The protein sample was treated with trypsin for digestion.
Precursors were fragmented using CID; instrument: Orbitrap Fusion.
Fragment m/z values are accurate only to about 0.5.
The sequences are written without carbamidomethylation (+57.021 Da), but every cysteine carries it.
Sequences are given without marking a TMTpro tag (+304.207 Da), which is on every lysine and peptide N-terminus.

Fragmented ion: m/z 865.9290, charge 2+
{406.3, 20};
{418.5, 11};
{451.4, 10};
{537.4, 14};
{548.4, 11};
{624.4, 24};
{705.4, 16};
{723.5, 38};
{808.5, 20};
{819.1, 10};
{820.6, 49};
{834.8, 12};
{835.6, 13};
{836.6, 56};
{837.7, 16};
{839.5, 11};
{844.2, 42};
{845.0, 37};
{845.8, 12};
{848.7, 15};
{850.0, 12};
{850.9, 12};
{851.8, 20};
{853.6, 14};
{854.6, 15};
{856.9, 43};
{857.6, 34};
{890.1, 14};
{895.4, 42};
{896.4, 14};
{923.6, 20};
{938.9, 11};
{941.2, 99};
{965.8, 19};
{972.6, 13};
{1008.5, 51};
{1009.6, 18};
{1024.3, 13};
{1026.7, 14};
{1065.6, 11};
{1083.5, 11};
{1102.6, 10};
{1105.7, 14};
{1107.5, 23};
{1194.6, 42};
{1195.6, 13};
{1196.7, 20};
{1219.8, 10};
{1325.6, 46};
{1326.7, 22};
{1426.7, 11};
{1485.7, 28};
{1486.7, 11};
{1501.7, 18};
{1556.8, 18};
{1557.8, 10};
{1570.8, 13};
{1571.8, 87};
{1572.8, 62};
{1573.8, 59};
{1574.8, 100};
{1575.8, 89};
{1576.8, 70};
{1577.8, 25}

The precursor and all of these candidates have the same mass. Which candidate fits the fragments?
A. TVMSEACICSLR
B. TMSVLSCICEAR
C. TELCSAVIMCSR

Option B, TMSVLSCICEAR. Count of matched b and y ions: 10 for A, 16 for B and 11 for C.

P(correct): 99%
Fragment ions: 406.3 (b1), 537.4 (b2), 624.4 (b3), 705.4 (b4-H2O), 723.5 (b4), 808.5 (a5 or y6), 836.6 (b5), 837.7 (b5 13C), 856.9 (precursor-H2O 2+), 895.4 (y7), 896.4 (y7 13C), 923.6 (b6), 1008.5 (y8), 1009.6 (y8 13C), 1065.6 (b7-H2O), 1083.5 (b7), 1107.5 (y9), 1194.6 (y10), 1195.6 (y10 13C), 1196.7 (b8), 1325.6 (y11), 1326.7 (y11 13C), 1485.7 (b10), 1486.7 (b10 13C), 1556.8 (b11), 1557.8 (b11 13C)